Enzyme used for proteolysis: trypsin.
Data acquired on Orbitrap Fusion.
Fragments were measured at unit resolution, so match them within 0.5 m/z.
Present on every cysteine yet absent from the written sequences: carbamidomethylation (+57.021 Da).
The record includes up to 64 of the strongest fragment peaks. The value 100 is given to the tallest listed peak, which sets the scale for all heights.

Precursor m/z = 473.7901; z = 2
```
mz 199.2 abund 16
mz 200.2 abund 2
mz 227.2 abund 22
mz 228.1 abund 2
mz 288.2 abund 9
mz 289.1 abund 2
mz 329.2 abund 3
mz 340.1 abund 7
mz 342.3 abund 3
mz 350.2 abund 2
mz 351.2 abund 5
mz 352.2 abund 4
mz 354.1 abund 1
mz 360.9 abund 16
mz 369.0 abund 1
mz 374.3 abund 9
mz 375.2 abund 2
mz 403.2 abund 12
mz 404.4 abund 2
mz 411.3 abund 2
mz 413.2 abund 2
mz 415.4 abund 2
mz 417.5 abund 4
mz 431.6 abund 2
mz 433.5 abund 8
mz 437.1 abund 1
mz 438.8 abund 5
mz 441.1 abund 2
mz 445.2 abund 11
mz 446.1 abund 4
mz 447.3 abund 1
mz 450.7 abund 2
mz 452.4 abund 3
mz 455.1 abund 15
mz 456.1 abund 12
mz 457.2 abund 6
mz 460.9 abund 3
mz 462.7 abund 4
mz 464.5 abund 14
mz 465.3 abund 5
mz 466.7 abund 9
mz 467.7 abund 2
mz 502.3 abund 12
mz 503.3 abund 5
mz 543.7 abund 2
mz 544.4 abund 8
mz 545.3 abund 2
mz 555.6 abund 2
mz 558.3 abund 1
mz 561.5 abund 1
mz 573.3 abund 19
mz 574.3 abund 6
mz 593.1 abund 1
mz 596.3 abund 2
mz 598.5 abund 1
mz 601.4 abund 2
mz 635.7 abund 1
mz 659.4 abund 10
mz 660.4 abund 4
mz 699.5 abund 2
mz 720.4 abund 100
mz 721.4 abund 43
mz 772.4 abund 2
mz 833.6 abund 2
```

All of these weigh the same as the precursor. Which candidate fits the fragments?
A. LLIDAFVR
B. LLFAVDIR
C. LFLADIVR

Candidate B. b and y ion matches: 8 for A, 14 for B and 7 for C.

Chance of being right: 99%
Interpreted peaks:
- 199.2: a2
- 227.2: b2
- 288.2: y2
- 360.9: y6^2
- 374.3: b3
- 375.2: b3+i
- 403.2: y3
- 404.4: y3+i
- 445.2: b4
- 446.1: b4+i
- 502.3: y4
- 503.3: y4+i
- 544.4: b5
- 545.3: b5+i
- 573.3: y5
- 574.3: y5+i
- 659.4: b6
- 660.4: b6+i
- 720.4: y6
- 721.4: y6+i
- 772.4: b7